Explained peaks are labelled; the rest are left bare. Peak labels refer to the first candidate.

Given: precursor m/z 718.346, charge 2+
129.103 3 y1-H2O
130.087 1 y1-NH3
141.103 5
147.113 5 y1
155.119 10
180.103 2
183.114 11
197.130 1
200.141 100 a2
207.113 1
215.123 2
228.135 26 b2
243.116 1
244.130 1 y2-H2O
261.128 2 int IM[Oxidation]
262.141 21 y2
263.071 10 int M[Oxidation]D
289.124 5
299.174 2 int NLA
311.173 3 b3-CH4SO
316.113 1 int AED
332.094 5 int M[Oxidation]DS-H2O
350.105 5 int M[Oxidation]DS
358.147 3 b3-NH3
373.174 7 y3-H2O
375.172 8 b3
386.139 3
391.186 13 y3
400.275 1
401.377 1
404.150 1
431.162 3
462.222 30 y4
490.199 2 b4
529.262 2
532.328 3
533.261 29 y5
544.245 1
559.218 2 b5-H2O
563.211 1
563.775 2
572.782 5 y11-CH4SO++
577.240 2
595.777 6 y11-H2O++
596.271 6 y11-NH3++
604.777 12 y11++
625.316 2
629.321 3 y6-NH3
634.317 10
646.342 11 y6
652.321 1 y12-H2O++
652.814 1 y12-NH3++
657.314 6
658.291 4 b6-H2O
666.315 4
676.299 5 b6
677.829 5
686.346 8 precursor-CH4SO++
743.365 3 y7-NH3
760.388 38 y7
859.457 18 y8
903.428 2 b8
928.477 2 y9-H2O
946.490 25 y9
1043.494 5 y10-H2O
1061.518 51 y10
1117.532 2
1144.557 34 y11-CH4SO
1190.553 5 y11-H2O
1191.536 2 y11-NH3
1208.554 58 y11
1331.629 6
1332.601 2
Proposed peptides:
1. NIM[Oxidation]DSVNLAAEDK, probability 0.99
PTMs: oxidation on M3
Chemical formula: C58H98N16O24S
Monoisotopic mass: 1434.6661 Da
Protein match: Mitofusin-1 (MFN1, Q8IWA4)
Position in protein: 353-365
Observed mass: 1434.677 Da

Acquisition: The origin of the sample is Homo sapiens. Protease for the digest: trypsin. For these spectra the fragmentation method was HCD.